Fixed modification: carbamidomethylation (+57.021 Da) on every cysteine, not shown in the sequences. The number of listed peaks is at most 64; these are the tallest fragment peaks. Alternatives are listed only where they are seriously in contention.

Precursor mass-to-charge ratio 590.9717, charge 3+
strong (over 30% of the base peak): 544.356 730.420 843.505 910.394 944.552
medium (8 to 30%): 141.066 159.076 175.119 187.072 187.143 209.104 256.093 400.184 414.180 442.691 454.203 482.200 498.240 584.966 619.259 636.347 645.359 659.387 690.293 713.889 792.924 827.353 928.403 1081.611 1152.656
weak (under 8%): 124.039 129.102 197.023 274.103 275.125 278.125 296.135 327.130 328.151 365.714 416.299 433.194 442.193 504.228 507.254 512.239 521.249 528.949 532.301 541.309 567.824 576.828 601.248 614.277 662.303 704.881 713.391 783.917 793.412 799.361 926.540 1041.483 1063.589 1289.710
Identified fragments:
m/z 175.119: y1 +R
m/z 416.299: y3 +IK
m/z 544.356: y4 +Q
m/z 659.387: y5 +D
m/z 730.420: y6 +A
m/z 365.714: y6++
m/z 843.505: y7 +I
m/z 944.552: y8 +T
m/z 1081.611: y9 +H
m/z 541.309: y9++
m/z 1152.656: y10 +A
m/z 576.828: y10++
m/z 1289.710: y11 +H
m/z 645.359: y11++
m/z 713.889: y12++ +H
m/z 792.924: y14++ +SA
m/z 528.949: y14+++
m/z 187.072: b2 +GE
m/z 274.103: b3 +S
m/z 482.200: b5 +AH
m/z 619.259: b6 +H
m/z 690.293: b7 +A
m/z 827.353: b8 +H
m/z 414.180: b8++
m/z 928.403: b9 +T
m/z 1041.483: b10 +I
m/z 521.249: b10++
m/z 614.277: b12++ +AD
m/z 713.391: y6-NH3
m/z 926.540: y8-H2O
m/z 532.301: y9-H2O++
m/z 567.824: y10-H2O++
m/z 636.347: y11-H2O++
m/z 704.881: y12-H2O++
m/z 783.917: y14-H2O++
m/z 256.093: b3-H2O
m/z 327.130: b4-H2O
m/z 601.248: b6-H2O
m/z 910.394: b9-H2O
m/z 512.239: b10-H2O++
m/z 159.076: a2
m/z 454.203: a5
m/z 662.303: a7
m/z 799.361: a8
m/z 584.966: parent-H2O+++
m/z 209.104: internal-AH
m/z 275.125: internal-HH
m/z 278.125: internal-SAH-H2O
m/z 296.135: internal-SAH
m/z 433.194: internal-SAHH
Assignment: GESAHHAHTIADQIKR, confident, 99%
Calculated mass: 1769.8921 Da
Error: +0.6 ppm
Cleavages seen: 13 of 15
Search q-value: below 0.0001
Protein: Uncharacterized protein (SMACR_04617, A0A8S9A4F5)
Protein positions: 81-96
Species: Sordaria macrospora

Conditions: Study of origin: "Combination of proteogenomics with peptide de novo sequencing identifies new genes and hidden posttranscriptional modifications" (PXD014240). Sample origin: Sordaria macrospora. Conditions of this sample: strain: R19027 (wild type); genotype: wild type; genome: PRJNA391581; material: mycelium; time: 7 days; medium: BMM liquid medium; method: trypsin digestion, pH 8. The protease here was trypsin.